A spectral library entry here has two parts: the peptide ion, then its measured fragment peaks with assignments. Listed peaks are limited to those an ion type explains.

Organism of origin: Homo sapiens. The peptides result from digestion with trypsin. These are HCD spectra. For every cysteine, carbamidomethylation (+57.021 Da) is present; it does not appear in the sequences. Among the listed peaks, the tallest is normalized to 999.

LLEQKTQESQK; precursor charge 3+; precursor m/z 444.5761
129.102 : 999 y1-H2O, 130.086 : 121 y1-NH3
147.112 : 170 y1, 199.180 : 896 a2
227.175 : 198 b2, 362.203 : 115 y3
424.725 : 91 y7++, 479.750 : 185 y8-H2O++
480.248 : 273 y8-NH3++, 488.757 : 77 y8++
489.258 : 78 y8++ iso1, 491.243 : 79 y4
544.271 : 961 y9-H2O++, 553.274 : 339 y9++
609.818 : 363 y10++, 720.353 : 354 y6
848.441 : 353 y7
Conf.: 99%

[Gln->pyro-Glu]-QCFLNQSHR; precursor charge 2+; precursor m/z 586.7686
101.071 : 32 imm(Q), 110.072 : 19 imm(H)
120.081 : 667 imm(F), 158.093 : 32 y1-NH3
175.119 : 234 y1, 216.099 : 32 internal-QS
228.135 : 16 internal-LN, 233.165 : 99 internal-FL-CO
243.109 : 34 internal-NQ, 244.076 : 180 a2
261.160 : 33 internal-FL, 272.070 : 674 b2
312.178 : 135 y2, 321.160 : 45 y5++
369.190 : 45 y6-NH3++, 377.702 : 84 y6++
391.144 : 145 a3, 399.210 : 303 y3
419.139 : 503 b3, 451.238 : 80 y7++
504.227 : 15 a4, 509.259 : 33 y4-H2O
510.241 : 70 y4-NH3, 527.269 : 307 y4
532.222 : 68 b4, 578.254 : 76 prec-NH3++
623.300 : 32 y5-H2O, 624.286 : 209 y5-NH3
641.312 : 999 y5, 737.370 : 103 y6-NH3
754.395 : 374 y6, 884.437 : 49 y7-NH3
901.463 : 217 y7
Conf.: 99%

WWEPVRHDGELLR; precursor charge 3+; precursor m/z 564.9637
110.073 : 46 imm(H), 158.093 : 25 y1-NH3
159.093 : 459 imm(W), 175.121 : 175 y1
345.174 : 173 a2, 373.167 : 86 b2
397.895 : 56 y10+++, 401.291 : 59 y3
498.282 : 53 y8++, 559.288 : 158 prec-NH3+++
587.356 : 240 y5, 587.827 : 62 y10-NH3++
596.339 : 999 y10++, 605.321 : 49 internal-PVRHD
651.857 : 193 y11-H2O++, 660.860 : 798 y11++
702.386 : 47 y6, 753.901 : 698 y12++
839.444 : 58 y7
Conf.: 99%

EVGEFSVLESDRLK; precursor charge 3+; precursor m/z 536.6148
102.055 : 434 a1, 120.081 : 999 imm(F)
129.102 : 291 y1-H2O, 130.086 : 185 y1-NH3
147.113 : 250 y1, 159.076 : 222 internal-GE-CO
159.112 : 224 internal-SV-CO, 187.071 : 789 internal-GE
187.107 : 174 internal-SV, 201.123 : 871 a2
211.107 : 312 b2-H2O, 215.138 : 185 internal-LE-CO
235.107 : 150 internal-FS, 243.133 : 118 internal-LE
397.170 : 110 b4-H2O, 416.300 : 161 y3
430.744 : 256 y7++, 480.281 : 193 y8++
523.795 : 469 y9++, 597.329 : 859 y10++
618.359 : 369 y5, 652.842 : 107 y11-H2O++
681.352 : 112 y12-H2O++, 690.362 : 595 y12++
747.398 : 607 y6, 860.482 : 738 y7
959.558 : 139 y8, 1046.579 : 130 y9
Conf.: 99%

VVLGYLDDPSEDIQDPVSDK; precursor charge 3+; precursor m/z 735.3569
101.071 : 142 imm(Q), 102.055 : 310 imm(E)
129.102 : 243 y1-H2O, 130.086 : 153 y1-NH3
136.076 : 692 imm(Y), 147.113 : 366 y1
171.148 : 442 a2, 199.144 : 508 b2
262.139 : 90 y2, 334.176 : 156 internal-LGY
349.170 : 436 y3, 429.161 : 233 internal-DPSE
433.246 : 126 internal-VLGY, 504.319 : 147 a5
532.310 : 192 b5, 545.293 : 999 y5
656.297 : 146 y12-H2O++, 660.322 : 544 y6
665.310 : 84 y12++, 760.422 : 133 b7
770.367 : 136 y7-H2O, 771.346 : 376 y7-NH3
788.381 : 452 y7, 875.440 : 254 b8
901.455 : 187 y8, 1016.475 : 260 y9
Conf.: 99%